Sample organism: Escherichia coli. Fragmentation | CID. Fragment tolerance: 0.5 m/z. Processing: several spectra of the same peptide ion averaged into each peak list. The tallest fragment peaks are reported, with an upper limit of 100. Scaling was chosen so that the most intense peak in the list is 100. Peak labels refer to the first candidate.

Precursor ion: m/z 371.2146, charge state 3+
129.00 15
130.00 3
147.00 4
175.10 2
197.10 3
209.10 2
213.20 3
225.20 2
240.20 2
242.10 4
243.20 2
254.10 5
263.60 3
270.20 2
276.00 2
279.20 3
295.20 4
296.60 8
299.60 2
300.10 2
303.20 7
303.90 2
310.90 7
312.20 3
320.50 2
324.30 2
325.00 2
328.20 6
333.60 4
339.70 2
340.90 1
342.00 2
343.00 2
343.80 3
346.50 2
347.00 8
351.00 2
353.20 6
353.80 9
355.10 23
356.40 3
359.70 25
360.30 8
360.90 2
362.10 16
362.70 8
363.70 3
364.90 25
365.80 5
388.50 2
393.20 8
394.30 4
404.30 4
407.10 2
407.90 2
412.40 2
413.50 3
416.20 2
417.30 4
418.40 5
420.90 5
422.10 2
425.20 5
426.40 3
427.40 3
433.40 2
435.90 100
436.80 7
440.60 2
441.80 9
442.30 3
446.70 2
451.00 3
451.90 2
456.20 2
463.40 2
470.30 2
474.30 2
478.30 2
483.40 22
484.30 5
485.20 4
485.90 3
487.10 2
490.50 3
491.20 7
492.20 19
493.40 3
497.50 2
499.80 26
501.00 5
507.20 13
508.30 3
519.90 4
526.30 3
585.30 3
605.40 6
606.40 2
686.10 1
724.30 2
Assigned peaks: {"y3": 393.20, "y4": 492.20, "y5": 605.40, "y8++": 435.90, "y9++": 499.80, "b2": 242.10, "b5": 507.20, "b7++": 360.30, "b9++": 483.40, "y1-H2O": 129.00, "y6-H2O++": 362.70, "y4 M+1": 493.40, "b5 M+1": 508.30, "y5 M+1": 606.40}
Top hit: LKGAHIVMDK
Confidence: 0.99
Molecular formula: C49H86N14O13S | Calculated monoisotopic mass: 1110.6219 Da | Explained intensity: 41% | Cleavages seen: 6 of 9 | Species: Escherichia coli